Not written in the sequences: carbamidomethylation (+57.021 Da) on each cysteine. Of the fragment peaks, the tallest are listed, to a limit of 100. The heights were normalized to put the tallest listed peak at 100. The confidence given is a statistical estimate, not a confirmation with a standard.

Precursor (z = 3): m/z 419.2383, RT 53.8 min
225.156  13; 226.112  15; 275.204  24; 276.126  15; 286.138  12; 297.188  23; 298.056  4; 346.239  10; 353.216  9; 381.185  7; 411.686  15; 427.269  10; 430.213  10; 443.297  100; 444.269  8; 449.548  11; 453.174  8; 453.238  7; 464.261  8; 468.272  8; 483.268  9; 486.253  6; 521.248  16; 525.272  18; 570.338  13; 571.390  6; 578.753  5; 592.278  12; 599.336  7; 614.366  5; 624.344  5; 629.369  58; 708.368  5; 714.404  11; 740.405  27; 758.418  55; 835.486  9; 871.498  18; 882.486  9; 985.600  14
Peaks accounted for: y2+ 275.204, y3+ 346.239, y4+ 443.297, y5+ 629.369, y6+ 758.418, y7+ 871.498, y6-H2O+ 740.405, internal GDL 286.138, internal PAK 297.188, internal WPAK 483.268
Candidate: VGDLIEWPAKK 99%
Molecular formula: C59H94N14O16
Calculated monoisotopic mass: 1254.6972 Da
Error: -3.3 ppm
Intensity explained: 54%
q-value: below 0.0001
Source protein: Regulator of nucleoside diphosphate kinase (SAMN05444388_10536, A0A1M5NLG5)
Location: 102-112
Species: Flavobacterium johnsoniae
Residues whose order the peaks leave open: V1-L4

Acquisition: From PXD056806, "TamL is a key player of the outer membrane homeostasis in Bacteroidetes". The biological source of the sample is Flavobacterium johnsoniae. Experimental condition: medium: CYE medium. Protein digestion was performed with trypsin. Note that the instrument was timsTOF Pro.